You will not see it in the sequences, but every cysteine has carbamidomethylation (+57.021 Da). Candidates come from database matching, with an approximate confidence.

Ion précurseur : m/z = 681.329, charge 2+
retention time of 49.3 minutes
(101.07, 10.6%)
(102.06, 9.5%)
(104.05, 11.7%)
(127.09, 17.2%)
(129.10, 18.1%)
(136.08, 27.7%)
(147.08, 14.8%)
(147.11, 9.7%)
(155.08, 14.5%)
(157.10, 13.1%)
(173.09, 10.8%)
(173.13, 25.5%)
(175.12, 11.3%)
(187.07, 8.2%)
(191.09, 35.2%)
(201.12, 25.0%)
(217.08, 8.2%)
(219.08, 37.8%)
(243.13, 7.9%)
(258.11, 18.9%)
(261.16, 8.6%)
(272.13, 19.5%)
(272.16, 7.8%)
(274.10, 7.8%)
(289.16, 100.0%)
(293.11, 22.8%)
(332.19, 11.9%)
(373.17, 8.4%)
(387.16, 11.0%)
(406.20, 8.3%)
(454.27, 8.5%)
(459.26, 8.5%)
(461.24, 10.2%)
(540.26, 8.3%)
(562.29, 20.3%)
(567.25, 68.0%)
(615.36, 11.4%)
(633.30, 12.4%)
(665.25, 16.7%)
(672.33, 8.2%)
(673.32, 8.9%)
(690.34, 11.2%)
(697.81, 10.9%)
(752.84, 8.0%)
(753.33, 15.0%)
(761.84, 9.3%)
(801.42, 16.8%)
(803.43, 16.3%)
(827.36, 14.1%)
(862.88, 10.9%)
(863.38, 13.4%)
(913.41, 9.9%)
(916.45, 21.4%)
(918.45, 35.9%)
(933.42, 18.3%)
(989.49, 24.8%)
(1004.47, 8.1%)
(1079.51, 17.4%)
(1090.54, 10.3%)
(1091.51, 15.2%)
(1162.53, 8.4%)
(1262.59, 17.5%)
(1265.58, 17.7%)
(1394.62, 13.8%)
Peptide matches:
  VGDTADLQTEANK | 0.99
Elemental formula: C55H92N16O24; Calculated mass: 1360.6470 Da; Explained intensity: 26%; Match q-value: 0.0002; Organism: Gallus gallus; Observed mass: 1360.643 Da; Order not fixed by the main ion series: none
Marked peaks: 101.07 [Q immonium], 102.06 [E immonium], 129.10 [a2], 147.11 [y1], 157.10 [b2], 261.16 [y2], 272.13 [b3], 274.10 [internal GDT], 332.19 [y3], 373.17 [b4], 461.24 [y4], 562.29 [y5], 672.33 [b7], 673.32 [y6-NH3], 690.34 [y6], 803.43 [y7], 918.45 [y8], 989.49 [y9], 1090.54 [y10], 1262.59 [y12]

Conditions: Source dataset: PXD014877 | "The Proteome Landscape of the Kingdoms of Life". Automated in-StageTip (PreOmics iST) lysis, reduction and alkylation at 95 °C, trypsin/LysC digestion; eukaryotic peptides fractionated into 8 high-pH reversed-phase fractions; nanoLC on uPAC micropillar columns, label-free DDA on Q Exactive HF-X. The sample: organism: Gallus gallus; fraction: high-pH fraction 7. Proteins were cut into peptides with trypsin. Precursors were fragmented using HCD.